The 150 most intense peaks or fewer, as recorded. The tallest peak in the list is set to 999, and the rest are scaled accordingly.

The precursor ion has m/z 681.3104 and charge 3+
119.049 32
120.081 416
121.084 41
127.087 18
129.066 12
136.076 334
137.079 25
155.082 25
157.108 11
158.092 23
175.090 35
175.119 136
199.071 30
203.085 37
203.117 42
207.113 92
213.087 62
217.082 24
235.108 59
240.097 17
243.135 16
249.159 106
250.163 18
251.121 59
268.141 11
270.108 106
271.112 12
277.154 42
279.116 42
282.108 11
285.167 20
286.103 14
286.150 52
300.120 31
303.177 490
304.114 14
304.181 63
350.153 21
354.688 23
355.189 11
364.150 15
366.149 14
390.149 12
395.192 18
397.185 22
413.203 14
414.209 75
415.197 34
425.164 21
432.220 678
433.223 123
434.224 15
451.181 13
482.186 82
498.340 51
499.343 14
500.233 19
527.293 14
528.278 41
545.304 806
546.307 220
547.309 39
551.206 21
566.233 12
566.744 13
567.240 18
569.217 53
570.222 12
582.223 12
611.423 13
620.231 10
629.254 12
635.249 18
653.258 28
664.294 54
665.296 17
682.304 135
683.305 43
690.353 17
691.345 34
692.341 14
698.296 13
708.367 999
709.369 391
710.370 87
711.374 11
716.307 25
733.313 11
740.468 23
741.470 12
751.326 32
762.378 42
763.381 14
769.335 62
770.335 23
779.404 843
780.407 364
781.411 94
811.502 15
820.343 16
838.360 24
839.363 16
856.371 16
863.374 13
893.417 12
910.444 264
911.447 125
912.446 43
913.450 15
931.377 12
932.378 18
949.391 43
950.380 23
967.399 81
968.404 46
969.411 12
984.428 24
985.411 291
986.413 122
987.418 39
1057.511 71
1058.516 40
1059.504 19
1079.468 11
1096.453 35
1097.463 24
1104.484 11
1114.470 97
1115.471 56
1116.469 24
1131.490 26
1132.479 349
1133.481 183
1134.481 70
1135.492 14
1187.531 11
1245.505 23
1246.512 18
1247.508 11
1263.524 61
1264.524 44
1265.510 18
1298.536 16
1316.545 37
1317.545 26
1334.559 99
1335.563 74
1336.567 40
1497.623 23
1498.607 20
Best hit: GPDPDSLSSQ(+0.98)FMAYIEQR
Conf.: 99%
Runners-up: none
Mods: deamidation on Q10 | Elemental formula: C88H132N22O32S | Precursor error: -0.2 ppm | Share of listed intensity explained: 91% | Organism: Homo sapiens | Observed mass: 2040.909 Da | Order taken from the database: G1-P2, P4-D5, L7-S8
What each peak is: 175.119 (y1), 303.177 (y2), 432.220 (y3), 545.304 (y4), 708.367 (y5), 354.688 (y5++), 779.404 (y6), 910.444 (y7), 1057.511 (y8), 155.082 (b2), 270.108 (b3), 482.186 (b5), 569.217 (b6), 769.335 (b8), 856.371 (b9), 985.411 (b10), 1132.479 (b11), 1263.524 (b12), 1334.559 (b13), 1497.623 (b14), 157.108 (y1-H2O), 158.092 (y1-NH3), 285.167 (y2-H2O), 286.150 (y2-NH3), 414.209 (y3-H2O), 415.197 (y3-NH3), 527.293 (y4-H2O), 528.278 (y4-NH3), 690.353 (y5-H2O), 691.345 (y5-NH3), 762.378 (y6-NH3), 893.417 (y7-NH3), 551.206 (b6-H2O), 664.294 (b7-H2O), 751.326 (b8-H2O), 838.360 (b9-H2O), 967.399 (b10-H2O), 1114.470 (b11-H2O), 1245.505 (b12-H2O), 1316.545 (b13-H2O), 127.087 (a2), 1104.484 (a11), 175.090 (internal-MA-CO), 199.071 (internal-SQ(+0.98)-H2O), 203.085 (internal-MA), 207.113 (internal-AY-CO), 213.087 (internal-PD), 217.082 (internal-SQ(+0.98)), 235.108 (internal-AY), 243.135 (internal-IE), 249.159 (internal-YI-CO), 251.121 (internal-FM-CO), 277.154 (internal-YI), 279.116 (internal-FM), 282.108 (internal-PDS-H2O), 286.103 (internal-SSQ(+0.98)-H2O), 300.120 (internal-PDS), 304.114 (internal-SSQ(+0.98)), 350.153 (internal-FMA), 364.150 (internal-SQ(+0.98)F), 366.149 (internal-MAY), 413.203 (internal-PDSL), 425.164 (internal-PDPD), 451.181 (internal-SSQ(+0.98)F), 500.233 (internal-PDSLS), 120.081 (immonium F), 136.076 (immonium Y), 121.084 (immonium F M+1), 137.079 (immonium Y M+1), 250.163 (internal-YI-CO M+1), 271.112 (b3 M+1), 304.181 (y2 M+1), 355.189 (y5++ M+1), 433.223 (y3 M+1), 434.224 (y3 M+2), 546.307 (y4 M+1), 547.309 (y4 M+2), 570.222 (b6 M+1), 665.296 (b7-H2O M+1), 709.369 (y5 M+1), 710.370 (y5 M+2), 711.374 (y5 M+3), 763.381 (y6-NH3 M+1), 770.335 (b8 M+1), 780.407 (y6 M+1), 781.411 (y6 M+2), 839.363 (b9-H2O M+1), 911.447 (y7 M+1), 912.446 (y7 M+2), 913.450 (y7 M+3), 968.404 (b10-H2O M+1), 969.411 (b10-H2O M+2), 986.413 (b10 M+1), 987.418 (b10 M+2), 1058.516 (y8 M+1), 1115.471 (b11-H2O M+1), 1116.469 (b11-H2O M+2), 1133.481 (b11 M+1), 1134.481 (b11 M+2), 1135.492 (b11 M+3), 1246.512 (b12-H2O M+1), 1247.508 (b12-H2O M+2), 1264.524 (b12 M+1), 1317.545 (b13-H2O M+1), 1335.563 (b13 M+1), 1336.567 (b13 M+2)

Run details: The analysed material came from Homo sapiens. Peptides were produced with trypsin as the protease. Acquired with HCD fragmentation.